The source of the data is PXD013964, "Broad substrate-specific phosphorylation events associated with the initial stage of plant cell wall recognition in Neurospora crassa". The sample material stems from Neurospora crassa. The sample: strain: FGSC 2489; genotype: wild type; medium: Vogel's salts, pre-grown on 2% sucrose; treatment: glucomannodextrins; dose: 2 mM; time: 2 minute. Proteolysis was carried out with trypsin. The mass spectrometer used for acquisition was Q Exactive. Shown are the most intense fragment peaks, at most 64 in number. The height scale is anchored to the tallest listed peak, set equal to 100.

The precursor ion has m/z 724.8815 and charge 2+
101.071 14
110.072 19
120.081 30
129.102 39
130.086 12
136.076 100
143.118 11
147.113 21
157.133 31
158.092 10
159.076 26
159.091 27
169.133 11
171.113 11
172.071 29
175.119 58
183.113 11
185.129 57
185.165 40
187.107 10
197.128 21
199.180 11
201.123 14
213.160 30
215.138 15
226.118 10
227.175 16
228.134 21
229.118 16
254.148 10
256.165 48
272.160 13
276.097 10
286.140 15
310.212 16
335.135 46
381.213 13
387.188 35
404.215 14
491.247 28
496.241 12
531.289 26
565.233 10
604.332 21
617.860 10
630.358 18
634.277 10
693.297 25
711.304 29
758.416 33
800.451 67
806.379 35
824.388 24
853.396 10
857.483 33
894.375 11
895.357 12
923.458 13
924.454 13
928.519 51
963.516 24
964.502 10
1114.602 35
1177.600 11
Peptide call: TGIDVYPVLSAADK [99%]
Monoisotopic mass: 1447.7559 Da; Precursor error: -5.1 ppm; Cleavages seen: 9 of 13; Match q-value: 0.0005; Source protein: Sidoreflexin (NCU00227, Q7RZY4); Residues: 208-221; Observed mass: 1447.748 Da; Order not fixed by the main ion series: T1-G2, P7-V8, A11-D13
Identified fragments:
101.071 14 unknown
110.072 19 unknown
120.081 30 unknown
129.102 39 y1-H2O
130.086 12 y1-NH3
136.076 100 immonium Y
143.118 11 unknown
147.113 21 y1
157.133 31 unknown
158.092 10 unknown
159.076 26 b2
159.091 27 unknown
169.133 11 unknown
171.113 11 unknown
172.071 29 unknown
175.119 58 unknown
183.113 11 unknown
185.129 57 unknown
185.165 40 unknown
187.107 10 unknown
197.128 21 unknown
199.180 11 unknown
201.123 14 unknown
213.160 30 unknown
215.138 15 unknown
226.118 10 unknown
227.175 16 unknown
228.134 21 unknown
229.118 16 unknown
254.148 10 b3-H2O
256.165 48 unknown
272.160 13 b3
276.097 10 unknown
286.140 15 int(GID)
310.212 16 int(PVL)
335.135 46 unknown
381.213 13 unknown
387.188 35 b4
404.215 14 y4
491.247 28 y5
496.241 12 unknown
531.289 26 unknown
565.233 10 unknown
604.332 21 y6
617.860 10 unknown
630.358 18 unknown
634.277 10 unknown
693.297 25 unknown
711.304 29 unknown
758.416 33 unknown
800.451 67 y8
806.379 35 unknown
824.388 24 unknown
853.396 10 unknown
857.483 33 unknown
894.375 11 unknown
895.357 12 unknown
923.458 13 unknown
924.454 13 unknown
928.519 51 unknown
963.516 24 y9
964.502 10 unknown
1114.602 35 unknown
1177.600 11 unknown